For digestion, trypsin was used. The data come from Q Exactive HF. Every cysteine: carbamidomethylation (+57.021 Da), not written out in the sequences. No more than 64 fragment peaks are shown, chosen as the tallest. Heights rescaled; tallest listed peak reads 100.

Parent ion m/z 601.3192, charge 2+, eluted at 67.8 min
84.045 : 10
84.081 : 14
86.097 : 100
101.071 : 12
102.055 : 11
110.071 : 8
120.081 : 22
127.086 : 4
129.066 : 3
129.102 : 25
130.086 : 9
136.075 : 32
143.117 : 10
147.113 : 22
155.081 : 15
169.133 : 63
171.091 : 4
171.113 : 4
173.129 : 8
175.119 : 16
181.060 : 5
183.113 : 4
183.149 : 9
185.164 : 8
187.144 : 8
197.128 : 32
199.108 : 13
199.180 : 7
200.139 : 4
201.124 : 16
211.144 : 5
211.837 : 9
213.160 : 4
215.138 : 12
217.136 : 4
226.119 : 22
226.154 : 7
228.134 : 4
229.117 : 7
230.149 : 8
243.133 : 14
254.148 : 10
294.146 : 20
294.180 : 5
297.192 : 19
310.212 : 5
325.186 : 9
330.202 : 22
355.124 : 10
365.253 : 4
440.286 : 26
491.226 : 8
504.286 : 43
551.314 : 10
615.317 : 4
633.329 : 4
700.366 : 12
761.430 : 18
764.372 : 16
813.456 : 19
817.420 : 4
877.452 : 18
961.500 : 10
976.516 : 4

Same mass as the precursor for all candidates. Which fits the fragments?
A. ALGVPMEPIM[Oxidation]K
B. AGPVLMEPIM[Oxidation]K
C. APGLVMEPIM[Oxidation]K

B - AGPVLMEPIM[Oxidation]K. The b and y ions that match come to 5 for A, 10 for B and 7 for C.

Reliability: 99%
Matched peaks: 86.10 = immonium L/I; 504.29 = y4; 440.29 = y4-CH4SO; 129.10 = y1-H2O; 147.11 = y1; 226.12 = b3; 294.15 = y2; 813.46 = y7-CH4SO; 297.19 = a4; 877.45 = y7; 764.37 = y6; 84.08 = immonium K-NH3; 700.37 = y6-CH4SO; 101.07 = a2; 102.06 = immonium E; 254.15 = int GPV; 84.05 = immonium E-H2O; 130.09 = y1-NH3; 325.19 = b4; 230.15 = y2-CH4SO; 310.21 = int PVL; 633.33 = y5; 976.52 = y8; 615.32 = y5-H2O; 129.07 = b2